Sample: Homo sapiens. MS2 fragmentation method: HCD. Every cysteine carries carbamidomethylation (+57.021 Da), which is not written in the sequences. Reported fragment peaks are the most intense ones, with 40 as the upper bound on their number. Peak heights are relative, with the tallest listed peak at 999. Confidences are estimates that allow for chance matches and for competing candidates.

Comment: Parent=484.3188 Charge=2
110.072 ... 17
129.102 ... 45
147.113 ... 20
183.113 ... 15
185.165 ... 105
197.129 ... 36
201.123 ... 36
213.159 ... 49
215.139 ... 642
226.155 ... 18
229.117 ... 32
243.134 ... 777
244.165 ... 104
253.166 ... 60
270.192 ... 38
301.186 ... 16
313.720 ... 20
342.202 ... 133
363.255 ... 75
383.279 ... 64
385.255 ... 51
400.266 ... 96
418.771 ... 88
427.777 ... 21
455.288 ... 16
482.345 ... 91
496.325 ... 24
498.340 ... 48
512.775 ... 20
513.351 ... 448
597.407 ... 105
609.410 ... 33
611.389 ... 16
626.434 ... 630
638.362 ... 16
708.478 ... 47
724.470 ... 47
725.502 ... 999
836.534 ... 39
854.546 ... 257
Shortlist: {"LEVILRPK": 0.99}
PTMs: none; Error: +0.5 ppm; Protein: Exosome complex component RRP46 (EXOSC5, Q9NQT4); Position in protein: 76-83; Protein's organism: Homo sapiens
Identified fragments:
mz,ion
129.102,y1-H2O+
147.113,y1+
185.165,int. VI-CO
201.123,int. EV-CO
213.159,int. VI
215.139,a2+
226.155,y2-H2O+
229.117,int. EV
243.134,b2+
244.165,y2+
270.192,int. LR
313.720,y5++
342.202,b3+
363.255,y6++
383.279,int. ILR
400.266,y3+
418.771,y7-H2O++
427.777,y7++
455.288,b4+
482.345,int. VILR
496.325,y4-NH3+
513.351,y4+
609.410,y5-NH3+
626.434,y5+
708.478,y6-NH3+
724.470,b6+
725.502,y6+
836.534,y7-H2O+
854.546,y7+